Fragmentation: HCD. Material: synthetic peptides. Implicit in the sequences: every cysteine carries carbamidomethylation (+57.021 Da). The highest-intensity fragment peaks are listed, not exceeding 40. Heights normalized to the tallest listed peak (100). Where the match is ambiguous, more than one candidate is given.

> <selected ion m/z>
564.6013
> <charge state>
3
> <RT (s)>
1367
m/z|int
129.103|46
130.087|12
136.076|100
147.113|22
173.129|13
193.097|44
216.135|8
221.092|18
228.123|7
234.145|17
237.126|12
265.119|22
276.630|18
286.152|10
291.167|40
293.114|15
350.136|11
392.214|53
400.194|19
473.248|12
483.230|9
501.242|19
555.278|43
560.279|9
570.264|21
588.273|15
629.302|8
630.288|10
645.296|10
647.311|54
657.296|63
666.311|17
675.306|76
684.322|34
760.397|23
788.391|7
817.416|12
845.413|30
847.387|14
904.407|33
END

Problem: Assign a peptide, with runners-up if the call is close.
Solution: RENTSSLGYEYTGSK, high

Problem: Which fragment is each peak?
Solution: 147.113 y1, 234.145 y2, 291.167 y3, 392.214 y4, 555.278 y5, 684.322 y6, 847.387 y7, 904.407 y8, 286.152 b2, 400.194 b3, 501.242 b4, 588.273 b5, 675.306 b6, 788.391 b7, 845.413 b8, 129.103 y1-H2O, 130.087 y1-NH3, 216.135 y2-H2O, 666.311 y6-H2O, 483.230 b4-H2O, 570.264 b5-H2O, 657.296 b6-H2O, 473.248 a4, 560.279 a5, 647.311 a6, 760.397 a7, 817.416 a8, 193.097 internal-GY-CO, 221.092 internal-GY, 237.126 internal-YT-CO, 265.119 internal-YT, 293.114 internal-YE, 350.136 internal-GYE, 136.076 Imm-Y

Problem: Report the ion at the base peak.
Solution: Ion: Imm-Y. m/z: 136.076. Corresponds to the immonium ion of tyrosine.

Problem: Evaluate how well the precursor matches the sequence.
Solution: m/z (calc) = 564.6006; error = +1.3 ppm.

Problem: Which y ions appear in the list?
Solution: y1, y2, y3, y4, y5, y6, y7 and y8.